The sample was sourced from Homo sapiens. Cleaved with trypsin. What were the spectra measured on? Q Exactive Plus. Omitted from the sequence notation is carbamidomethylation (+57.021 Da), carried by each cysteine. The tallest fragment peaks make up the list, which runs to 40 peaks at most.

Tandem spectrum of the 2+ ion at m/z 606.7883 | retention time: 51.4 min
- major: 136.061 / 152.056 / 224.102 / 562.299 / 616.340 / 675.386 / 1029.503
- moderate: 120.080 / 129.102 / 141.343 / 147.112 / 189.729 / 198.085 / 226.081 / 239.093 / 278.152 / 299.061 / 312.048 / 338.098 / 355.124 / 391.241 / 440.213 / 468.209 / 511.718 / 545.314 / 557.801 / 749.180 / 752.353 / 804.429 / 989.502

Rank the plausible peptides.
IS[Phospho]QEIGNLMK
Certainty: 99%

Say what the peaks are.
* 129.102 = y1-H2O
* 147.112 = y1
* 278.152 = y2
* 391.241 = y3
* 440.213 = b4-H3PO4
* 557.801 = prec-H3PO4++
* 562.299 = y5
* 675.386 = y6
* 804.429 = y7